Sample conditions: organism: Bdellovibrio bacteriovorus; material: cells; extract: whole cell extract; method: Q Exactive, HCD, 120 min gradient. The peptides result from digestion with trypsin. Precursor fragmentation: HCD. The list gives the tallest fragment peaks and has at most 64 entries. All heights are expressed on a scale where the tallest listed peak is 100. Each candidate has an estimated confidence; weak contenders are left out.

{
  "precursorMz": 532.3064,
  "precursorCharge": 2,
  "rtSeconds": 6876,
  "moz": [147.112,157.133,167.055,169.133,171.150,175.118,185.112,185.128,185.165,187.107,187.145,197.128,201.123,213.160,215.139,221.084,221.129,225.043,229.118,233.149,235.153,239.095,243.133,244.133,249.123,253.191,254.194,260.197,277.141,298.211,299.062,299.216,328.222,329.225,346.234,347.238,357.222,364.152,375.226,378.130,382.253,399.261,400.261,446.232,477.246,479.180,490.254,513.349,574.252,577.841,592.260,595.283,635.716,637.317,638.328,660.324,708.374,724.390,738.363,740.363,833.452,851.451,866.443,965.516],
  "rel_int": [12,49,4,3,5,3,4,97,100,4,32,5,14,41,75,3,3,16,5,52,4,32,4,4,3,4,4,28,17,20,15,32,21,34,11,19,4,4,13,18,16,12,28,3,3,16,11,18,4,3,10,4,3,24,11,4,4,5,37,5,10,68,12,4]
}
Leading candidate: VILTFDDLK
Match confidence: confident, 99%
Modifications: none; Formula: C50H82N10O15; Calculated monoisotopic mass: 1062.5961 Da; Protein: FliG protein (fliG, Q6MIY0); Protein positions: 471-479
Ion assignments: y(1) at 147.112, y(2) at 260.197, y(3) at 375.226, y(4) at 490.254, y(5) at 637.317, y(6) at 738.363, y(7) at 851.451, b(2) at 213.160, y(7)-H2O at 833.452, a(2) at 185.165, int(ILT) at 328.222, int(TFD) at 364.152, int(FDD) at 378.130, int(TFDD) at 479.180